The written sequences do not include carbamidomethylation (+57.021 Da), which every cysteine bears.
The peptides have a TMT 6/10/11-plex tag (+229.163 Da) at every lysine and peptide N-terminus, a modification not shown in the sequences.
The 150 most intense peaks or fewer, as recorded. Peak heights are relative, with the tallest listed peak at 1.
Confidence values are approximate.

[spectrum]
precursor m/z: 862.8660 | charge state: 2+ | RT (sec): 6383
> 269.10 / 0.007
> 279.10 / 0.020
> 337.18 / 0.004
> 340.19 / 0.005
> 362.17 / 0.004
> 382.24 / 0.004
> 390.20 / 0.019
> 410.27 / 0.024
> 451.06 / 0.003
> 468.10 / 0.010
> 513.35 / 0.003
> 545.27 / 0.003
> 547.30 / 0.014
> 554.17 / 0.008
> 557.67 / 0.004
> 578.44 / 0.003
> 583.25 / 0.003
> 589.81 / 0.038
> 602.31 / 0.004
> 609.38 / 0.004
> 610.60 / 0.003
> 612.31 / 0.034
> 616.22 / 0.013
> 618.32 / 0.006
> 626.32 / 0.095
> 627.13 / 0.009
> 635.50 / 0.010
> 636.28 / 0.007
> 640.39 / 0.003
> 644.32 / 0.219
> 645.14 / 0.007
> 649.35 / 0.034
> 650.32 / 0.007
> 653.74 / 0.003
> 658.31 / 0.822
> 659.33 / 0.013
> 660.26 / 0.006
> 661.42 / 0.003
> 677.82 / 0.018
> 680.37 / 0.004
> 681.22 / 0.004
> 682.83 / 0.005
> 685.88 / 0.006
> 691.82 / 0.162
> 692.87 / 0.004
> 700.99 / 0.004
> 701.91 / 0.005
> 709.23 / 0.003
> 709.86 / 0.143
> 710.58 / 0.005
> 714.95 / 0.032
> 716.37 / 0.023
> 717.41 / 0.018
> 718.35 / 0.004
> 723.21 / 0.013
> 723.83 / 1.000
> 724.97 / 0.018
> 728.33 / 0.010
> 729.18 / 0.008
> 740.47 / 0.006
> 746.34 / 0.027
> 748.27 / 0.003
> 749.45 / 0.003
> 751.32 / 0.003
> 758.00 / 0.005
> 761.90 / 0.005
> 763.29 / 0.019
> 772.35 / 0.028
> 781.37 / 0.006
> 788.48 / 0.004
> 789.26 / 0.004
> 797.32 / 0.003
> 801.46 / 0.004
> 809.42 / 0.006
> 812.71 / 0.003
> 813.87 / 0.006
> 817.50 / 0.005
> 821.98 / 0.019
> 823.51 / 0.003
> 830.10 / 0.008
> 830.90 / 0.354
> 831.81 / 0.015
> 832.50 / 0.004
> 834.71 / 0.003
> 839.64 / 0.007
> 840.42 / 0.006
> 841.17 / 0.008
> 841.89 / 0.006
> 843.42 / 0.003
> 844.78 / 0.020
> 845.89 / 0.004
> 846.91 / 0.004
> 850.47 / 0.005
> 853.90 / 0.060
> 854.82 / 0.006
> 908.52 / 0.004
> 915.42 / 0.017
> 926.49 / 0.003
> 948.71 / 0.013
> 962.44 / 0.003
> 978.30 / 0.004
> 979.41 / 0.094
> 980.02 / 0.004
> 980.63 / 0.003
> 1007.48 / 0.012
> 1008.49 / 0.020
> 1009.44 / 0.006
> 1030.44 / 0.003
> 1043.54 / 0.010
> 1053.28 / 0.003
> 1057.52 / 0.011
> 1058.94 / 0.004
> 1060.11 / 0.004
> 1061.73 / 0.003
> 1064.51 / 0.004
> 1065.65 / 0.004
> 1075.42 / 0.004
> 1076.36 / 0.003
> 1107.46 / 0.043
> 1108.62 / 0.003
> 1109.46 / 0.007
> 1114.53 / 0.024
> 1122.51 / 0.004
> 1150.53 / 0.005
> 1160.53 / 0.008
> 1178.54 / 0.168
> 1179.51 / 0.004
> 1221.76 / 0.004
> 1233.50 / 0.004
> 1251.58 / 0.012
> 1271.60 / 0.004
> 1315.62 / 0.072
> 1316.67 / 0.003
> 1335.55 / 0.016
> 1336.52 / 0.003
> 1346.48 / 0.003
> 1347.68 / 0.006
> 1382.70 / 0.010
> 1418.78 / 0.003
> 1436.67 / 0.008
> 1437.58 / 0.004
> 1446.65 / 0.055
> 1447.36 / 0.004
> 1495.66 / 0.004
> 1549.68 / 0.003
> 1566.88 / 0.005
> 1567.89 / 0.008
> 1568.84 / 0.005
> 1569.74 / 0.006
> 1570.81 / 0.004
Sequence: CPEM[Oxidation]TDQAHMPY
Reliability: very strong
Not ruled out: nothing close
Elemental formula: C69[13C]4H110N17[15N]O24S3 | Precursor mass error: -1.9 ppm | Intensity explained: 57% | Cleavages seen: 6 of 11 | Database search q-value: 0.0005 | Measured neutral mass: 1723.717 Da | Residues whose order the peaks leave open: C1-D6
Peak labels: [(279.10, "y2"), (410.27, "y3"), (649.35, "b9-H2O²⁺"), (658.31, "b9²⁺"), (714.95, "b10-H2O²⁺"), (723.83, "b10²⁺"), (746.34, "y6"), (772.35, "b11²⁺"), (853.90, "p-H2O²⁺"), (979.41, "b6"), (1107.46, "b7"), (1108.62, "b7+i"), (1178.54, "b8"), (1179.51, "b8+i"), (1315.62, "b9"), (1316.67, "b9+i"), (1446.65, "b10")]

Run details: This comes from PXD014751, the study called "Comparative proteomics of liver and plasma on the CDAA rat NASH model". The origin of the sample is Rattus norvegicus. Sample details: strain: Han Wistar (RjHan:WI); time: 12 weeks on diet; diet: CDAA and CSAA animals mixed in one TMT plex. Proteins were cut into peptides with trypsin. Run on Orbitrap Fusion Lumos, fragmented with CID. Expect fragment mass errors of up to 0.5 m/z.